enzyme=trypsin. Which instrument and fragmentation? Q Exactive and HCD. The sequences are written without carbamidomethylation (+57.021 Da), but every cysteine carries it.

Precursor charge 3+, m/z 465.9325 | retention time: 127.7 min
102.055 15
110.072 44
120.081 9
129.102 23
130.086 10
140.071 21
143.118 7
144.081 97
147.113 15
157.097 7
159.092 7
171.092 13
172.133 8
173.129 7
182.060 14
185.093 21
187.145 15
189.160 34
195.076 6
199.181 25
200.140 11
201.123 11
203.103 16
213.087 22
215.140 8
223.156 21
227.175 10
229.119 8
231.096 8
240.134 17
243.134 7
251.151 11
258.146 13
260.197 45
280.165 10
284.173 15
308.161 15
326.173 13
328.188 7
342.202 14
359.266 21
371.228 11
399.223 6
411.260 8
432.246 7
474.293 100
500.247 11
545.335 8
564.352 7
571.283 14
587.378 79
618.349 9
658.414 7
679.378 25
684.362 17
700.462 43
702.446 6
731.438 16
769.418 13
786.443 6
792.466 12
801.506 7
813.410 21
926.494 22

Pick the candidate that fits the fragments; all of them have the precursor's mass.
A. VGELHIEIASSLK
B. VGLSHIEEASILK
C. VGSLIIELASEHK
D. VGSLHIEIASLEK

C, sequence VGSLIIELASEHK. b and y ions matched in the spectrum: 4 for A, 4 for B, 8 for C and 2 for D.

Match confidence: 99%
Fragment annotation: y1+ = 147.113 | y2+ = 284.173 | y4+ = 500.247 | y5+ = 571.283 | y6+ = 684.362 | y7+ = 813.410 | y8+ = 926.494 | b2+ = 157.097 | y1-NH3+ = 130.086 | a2+ = 129.102 | E immonium = 102.055 | H immonium = 110.072